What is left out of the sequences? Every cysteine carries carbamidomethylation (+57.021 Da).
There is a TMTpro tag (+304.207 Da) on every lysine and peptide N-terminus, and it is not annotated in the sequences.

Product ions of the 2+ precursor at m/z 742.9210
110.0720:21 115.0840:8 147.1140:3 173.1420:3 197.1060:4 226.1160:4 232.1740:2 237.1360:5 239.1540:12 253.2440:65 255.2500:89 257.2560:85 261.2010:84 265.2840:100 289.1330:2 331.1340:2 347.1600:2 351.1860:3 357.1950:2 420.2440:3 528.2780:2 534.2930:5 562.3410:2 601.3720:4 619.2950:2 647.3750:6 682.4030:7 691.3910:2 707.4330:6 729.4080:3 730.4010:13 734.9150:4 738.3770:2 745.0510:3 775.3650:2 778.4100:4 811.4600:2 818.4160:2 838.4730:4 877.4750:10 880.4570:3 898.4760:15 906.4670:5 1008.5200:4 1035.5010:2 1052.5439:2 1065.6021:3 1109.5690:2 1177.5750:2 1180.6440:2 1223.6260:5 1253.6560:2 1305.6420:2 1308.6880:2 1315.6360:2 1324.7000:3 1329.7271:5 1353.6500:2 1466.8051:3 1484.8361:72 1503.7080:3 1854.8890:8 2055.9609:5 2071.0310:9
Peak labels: b1 = 420.2440; b2 = 534.2930; y2-NH3 = 562.3410; b3 = 647.3750; y3 = 707.4330; b4 = 778.4100; y4 = 838.4730; b5 = 906.4670; y6 = 1065.6021; prec = 1484.8361
Best match: DNLMQQK (50%)

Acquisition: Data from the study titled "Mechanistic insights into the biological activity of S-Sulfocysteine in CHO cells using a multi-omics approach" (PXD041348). Sample species: Cricetulus griseus. Conditions of this sample: run type: fraction series; strain: CHO-K1 GS; material: cells; extract: tryptic peptides, high pH reversed-phase fraction; fraction: fraction 3. Peptides were generated by digestion with trypsin. Spectra were acquired on timsTOF Pro.